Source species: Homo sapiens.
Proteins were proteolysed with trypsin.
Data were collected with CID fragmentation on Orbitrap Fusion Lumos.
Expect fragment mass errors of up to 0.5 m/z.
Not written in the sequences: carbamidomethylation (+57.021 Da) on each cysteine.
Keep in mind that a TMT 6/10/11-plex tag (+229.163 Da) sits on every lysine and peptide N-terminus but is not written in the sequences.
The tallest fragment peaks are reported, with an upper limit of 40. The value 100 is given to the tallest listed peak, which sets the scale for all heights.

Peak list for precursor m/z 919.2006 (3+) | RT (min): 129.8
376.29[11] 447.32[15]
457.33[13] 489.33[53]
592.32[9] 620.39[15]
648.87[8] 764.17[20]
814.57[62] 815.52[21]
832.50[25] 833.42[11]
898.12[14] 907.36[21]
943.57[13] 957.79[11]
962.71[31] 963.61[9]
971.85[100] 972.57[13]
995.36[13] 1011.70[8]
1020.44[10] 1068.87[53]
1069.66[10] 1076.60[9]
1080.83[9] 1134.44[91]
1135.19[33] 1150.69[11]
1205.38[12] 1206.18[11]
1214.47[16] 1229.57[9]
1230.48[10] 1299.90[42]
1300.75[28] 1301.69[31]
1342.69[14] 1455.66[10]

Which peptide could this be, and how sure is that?
VQYPDYYAIIKEPIDLK
Reliability: high

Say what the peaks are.
376.29 (y1); 457.33 (b2); 489.33 (y2); 592.32 (a3); 620.39 (b3); 764.17 (y9++); 814.57 (y5); 815.52 (y5 isotope); 832.50 (b5); 833.42 (b5 isotope); 898.12 (b11-H2O++); 907.36 (b11++); 943.57 (y6); 962.71 (y12++); 971.85 (b12++); 995.36 (b6); 1020.44 (y13++ or b13++); 1068.87 (y14++); 1076.60 (b14++); 1134.44 (b15++); 1205.38 (y16-H2O++); 1214.47 (y16++); 1229.57 (b8); 1342.69 (b9); 1455.66 (b10)

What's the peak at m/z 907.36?
m/z 907.36 is identified as b11++, representing the first 11 residues (VQYPDYYAIIK), charge 2+.

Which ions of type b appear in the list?
b2, b3, b5, b6, b8, b9, b10, b11, b12, b14 and b15.

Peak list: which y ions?
y1, y2, y5, y6, y9, y12, y14 and y16.

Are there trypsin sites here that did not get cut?
The missed-cleavage count is 1, with no cut after K11.